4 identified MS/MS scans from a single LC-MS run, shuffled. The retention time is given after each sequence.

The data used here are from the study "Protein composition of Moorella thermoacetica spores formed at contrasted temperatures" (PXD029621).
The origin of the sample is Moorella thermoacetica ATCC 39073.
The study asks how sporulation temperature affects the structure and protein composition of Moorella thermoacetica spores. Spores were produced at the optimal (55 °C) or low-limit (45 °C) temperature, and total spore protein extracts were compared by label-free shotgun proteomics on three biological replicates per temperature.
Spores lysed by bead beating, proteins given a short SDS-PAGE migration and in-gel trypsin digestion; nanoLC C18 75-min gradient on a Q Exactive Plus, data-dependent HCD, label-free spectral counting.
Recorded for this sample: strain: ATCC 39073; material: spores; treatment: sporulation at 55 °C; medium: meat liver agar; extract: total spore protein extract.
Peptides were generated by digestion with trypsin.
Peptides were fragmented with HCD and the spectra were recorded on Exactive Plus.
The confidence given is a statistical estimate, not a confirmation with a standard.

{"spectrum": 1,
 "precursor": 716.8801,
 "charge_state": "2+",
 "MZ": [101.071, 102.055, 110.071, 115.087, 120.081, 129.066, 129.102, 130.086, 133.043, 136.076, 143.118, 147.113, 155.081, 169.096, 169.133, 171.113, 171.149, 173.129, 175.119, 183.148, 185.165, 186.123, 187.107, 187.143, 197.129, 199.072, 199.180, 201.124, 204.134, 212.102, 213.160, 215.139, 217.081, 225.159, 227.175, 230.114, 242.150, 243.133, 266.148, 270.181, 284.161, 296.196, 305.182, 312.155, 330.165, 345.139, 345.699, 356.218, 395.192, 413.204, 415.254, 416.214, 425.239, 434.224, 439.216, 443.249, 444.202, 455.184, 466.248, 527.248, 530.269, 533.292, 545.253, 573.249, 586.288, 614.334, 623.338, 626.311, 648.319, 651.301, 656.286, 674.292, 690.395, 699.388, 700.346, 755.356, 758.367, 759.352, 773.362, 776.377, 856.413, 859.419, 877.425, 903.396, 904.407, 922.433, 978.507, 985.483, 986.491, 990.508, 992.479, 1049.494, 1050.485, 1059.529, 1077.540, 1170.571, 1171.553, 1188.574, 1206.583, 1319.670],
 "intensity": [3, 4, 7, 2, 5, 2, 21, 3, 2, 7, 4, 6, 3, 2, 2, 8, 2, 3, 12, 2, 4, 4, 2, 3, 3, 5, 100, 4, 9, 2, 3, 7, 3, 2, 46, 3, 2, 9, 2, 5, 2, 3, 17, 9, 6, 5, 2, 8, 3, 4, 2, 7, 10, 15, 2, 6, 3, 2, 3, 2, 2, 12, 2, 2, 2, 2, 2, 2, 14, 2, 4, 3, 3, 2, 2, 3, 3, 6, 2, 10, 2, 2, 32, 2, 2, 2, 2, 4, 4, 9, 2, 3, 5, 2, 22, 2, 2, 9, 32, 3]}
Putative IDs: {"IIESLTQDVETGK": "firm"}
Fragment matches:
147.113: y1 +K
204.134: y2 +G
305.182: y3 +T
434.224: y4 +E
533.292: y5 +V
648.319: y6 +D
776.377: y7 +Q
877.425: y8 +T
439.216: y8++
990.508: y9 +L
1077.540: y10 +S
1206.583: y11 +E
1319.670: y12 +I
227.175: b2 +II
356.218: b3 +E
443.249: b4 +S
129.102: y1-H2O
130.086: y1-NH3
186.123: y2-H2O
187.107: y2-NH3
416.214: y4-H2O
758.367: y7-H2O
759.352: y7-NH3
859.419: y8-H2O
1059.529: y10-H2O
530.269: y10-H2O++
1188.574: y11-H2O
425.239: b4-H2O
199.180: a2
415.254: a4
173.129: internal SL-CO
187.143: internal LT-CO
197.129: internal LT-H2O
199.072: internal ES-H2O
201.124: internal SL
212.102: internal TQ-H2O
215.139: internal LT
217.081: internal ES
230.114: internal TQ
243.133: internal IE
312.155: internal IES-H2O
330.165: internal IES
345.139: internal TQD
101.071: Imm-Q
102.055: Imm-E
Elution time: 43.4 minutes

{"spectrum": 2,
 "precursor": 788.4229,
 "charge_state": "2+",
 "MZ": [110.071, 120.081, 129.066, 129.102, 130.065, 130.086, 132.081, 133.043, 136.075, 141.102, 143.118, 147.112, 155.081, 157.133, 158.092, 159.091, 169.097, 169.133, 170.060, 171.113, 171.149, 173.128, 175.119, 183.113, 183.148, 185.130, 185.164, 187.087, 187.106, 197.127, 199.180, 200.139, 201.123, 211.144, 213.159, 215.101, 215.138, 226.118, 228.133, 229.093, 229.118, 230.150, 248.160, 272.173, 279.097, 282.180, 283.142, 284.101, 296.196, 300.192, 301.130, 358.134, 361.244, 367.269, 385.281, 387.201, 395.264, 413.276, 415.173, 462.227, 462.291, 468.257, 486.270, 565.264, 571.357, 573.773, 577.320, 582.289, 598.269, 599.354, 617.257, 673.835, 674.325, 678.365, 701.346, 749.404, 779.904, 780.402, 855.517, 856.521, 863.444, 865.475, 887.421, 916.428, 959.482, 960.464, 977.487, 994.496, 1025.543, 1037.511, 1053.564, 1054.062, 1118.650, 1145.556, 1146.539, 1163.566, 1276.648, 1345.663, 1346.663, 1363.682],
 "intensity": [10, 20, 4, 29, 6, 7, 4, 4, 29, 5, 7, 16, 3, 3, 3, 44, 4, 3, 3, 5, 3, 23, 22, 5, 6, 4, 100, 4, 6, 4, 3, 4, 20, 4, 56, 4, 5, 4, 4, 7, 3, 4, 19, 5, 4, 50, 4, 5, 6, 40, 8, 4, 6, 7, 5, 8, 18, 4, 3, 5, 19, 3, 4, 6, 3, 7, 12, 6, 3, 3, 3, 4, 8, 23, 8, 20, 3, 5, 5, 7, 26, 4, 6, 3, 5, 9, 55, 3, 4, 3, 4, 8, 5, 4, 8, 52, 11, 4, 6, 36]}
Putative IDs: {"VISLWNNATDTLTK": "firm"}
Fragment matches:
147.112: y1 +K
248.160: y2 +T
361.244: y3 +L
462.291: y4 +T
577.320: y5 +D
678.365: y6 +T
749.404: y7 +A
863.444: y8 +N
977.487: y9 +N
1163.566: y10 +W
582.289: y10++
1276.648: y11 +L
1363.682: y12 +S
213.159: b2 +VI
300.192: b3 +S
413.276: b4 +L
599.354: b5 +W
129.102: y1-H2O
130.086: y1-NH3
230.150: y2-H2O
959.482: y9-H2O
960.464: y9-NH3
1145.556: y10-H2O
1146.539: y10-NH3
573.773: y10-NH3++
1345.663: y12-H2O
1346.663: y12-NH3
673.835: y12-NH3++
282.180: b3-H2O
395.264: b4-H2O
185.164: a2
385.281: a4
571.357: a5
779.904: prec-NH3++
173.128: internal IS-CO
183.113: internal IS-H2O
197.127: internal TL-H2O
201.123: internal IS
215.138: internal TL
229.093: internal NN
301.130: internal WN
387.201: internal SLW
415.173: internal WNN
159.091: Imm-W
Elution time: 60.7 minutes

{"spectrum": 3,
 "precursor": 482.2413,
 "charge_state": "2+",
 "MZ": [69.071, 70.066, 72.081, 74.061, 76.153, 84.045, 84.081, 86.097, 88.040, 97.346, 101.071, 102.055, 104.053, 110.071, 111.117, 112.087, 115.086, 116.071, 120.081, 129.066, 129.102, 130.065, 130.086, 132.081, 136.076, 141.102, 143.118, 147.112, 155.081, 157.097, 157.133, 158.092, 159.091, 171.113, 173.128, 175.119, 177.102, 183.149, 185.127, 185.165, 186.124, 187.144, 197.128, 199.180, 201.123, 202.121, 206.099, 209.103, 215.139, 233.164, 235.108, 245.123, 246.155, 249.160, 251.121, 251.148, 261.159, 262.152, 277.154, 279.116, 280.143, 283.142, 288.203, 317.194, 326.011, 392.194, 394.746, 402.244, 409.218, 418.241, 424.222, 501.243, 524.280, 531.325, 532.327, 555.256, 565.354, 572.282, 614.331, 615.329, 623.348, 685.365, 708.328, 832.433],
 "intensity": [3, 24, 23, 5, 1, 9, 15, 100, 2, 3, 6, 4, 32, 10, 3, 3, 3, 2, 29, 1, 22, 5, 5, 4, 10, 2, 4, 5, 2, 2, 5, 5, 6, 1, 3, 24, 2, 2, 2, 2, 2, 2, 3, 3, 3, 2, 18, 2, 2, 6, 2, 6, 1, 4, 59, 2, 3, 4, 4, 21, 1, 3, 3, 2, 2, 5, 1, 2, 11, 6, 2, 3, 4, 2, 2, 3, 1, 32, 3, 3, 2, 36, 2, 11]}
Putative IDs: {"MFIYFSR": "firm"}
Fragment matches:
175.119: y1 +R
262.152: y2 +S
409.218: y3 +F
572.282: y4 +Y
685.365: y5 +I
832.433: y6 +F
279.116: b2 +MF
158.092: y1-NH3
245.123: y2-NH3
251.121: a2
233.164: internal FI-CO
235.108: internal FS
249.160: internal IY-CO
261.159: internal FI
277.154: internal IY
424.222: internal FIY
86.097: Imm-L/I
104.053: Imm-M
112.087: Imm-R-NH3
120.081: Imm-F
136.076: Imm-Y
Looks chimeric with: SYLHIPSIITAAR, charge 3, m/z 481.28; its peaks: y2 246.155, y3 317.194, y4 418.241, b4 501.243, y5 531.325, b5 614.331
Elution time: 57.7 minutes

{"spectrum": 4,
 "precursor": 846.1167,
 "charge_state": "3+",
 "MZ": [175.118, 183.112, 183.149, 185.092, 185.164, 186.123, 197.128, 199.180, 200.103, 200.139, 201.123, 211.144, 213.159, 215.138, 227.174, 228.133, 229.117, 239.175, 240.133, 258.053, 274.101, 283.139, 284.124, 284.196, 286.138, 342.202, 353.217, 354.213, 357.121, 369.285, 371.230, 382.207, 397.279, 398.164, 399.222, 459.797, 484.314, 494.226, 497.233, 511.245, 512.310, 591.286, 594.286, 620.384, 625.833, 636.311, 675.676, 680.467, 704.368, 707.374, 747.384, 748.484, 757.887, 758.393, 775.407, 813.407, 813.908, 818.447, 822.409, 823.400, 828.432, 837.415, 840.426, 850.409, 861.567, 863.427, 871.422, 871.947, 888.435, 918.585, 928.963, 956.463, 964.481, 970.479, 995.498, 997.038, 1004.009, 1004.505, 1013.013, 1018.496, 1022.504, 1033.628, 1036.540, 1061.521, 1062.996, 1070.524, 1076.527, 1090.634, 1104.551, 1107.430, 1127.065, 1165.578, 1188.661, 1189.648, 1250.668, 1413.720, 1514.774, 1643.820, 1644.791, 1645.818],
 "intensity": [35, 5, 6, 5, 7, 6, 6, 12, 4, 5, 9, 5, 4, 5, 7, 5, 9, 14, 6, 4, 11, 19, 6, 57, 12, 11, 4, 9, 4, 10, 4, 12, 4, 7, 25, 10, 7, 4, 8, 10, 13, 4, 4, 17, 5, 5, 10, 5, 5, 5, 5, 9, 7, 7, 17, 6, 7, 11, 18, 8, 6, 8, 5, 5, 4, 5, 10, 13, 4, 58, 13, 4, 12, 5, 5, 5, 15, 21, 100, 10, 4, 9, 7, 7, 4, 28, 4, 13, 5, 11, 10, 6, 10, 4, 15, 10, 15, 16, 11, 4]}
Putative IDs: {"LGLLDPANVETYC[+57.0215]GDGLKGFLKR": "firm"}
Fragment matches:
175.118: y1 +R
620.384: y5
748.484: y6 +K
861.567: y7 +L
918.585: y8 +G
459.797: y8++
1033.628: y9 +D
1090.634: y10 +G
1250.668: y11 +C[+57.0215]
625.833: y11++
1413.720: y12 +Y
707.374: y12++
1514.774: y13 +T
757.887: y13++
1643.820: y14 +E
822.409: y14++
871.947: y15++ +V
928.963: y16++ +N
964.481: y17++ +A
1013.013: y18++ +P
1070.524: y19++ +D
1127.065: y20++ +L
284.196: b3 +LGL
397.279: b4 +L
512.310: b5 +D
200.139: y3-NH3++
813.407: y14-H2O++
813.908: y14-NH3++
863.427: y15-NH3++
1004.009: y18-H2O++
1004.505: y18-NH3++
1061.521: y19-H2O++
369.285: a4
484.314: a5
840.426: prec-NH3+++
186.123: internal KG
199.180: internal LL-CO
201.123: internal LD-CO
227.174: internal LL
229.117: internal LD
283.139: internal PAN
284.124: internal DPA
286.138: internal DGL
342.202: internal LLD
382.207: internal PANV
398.164: internal DPAN
399.222: internal GLLD
758.393: y13++ 13C
Elution time: 69.0 minutes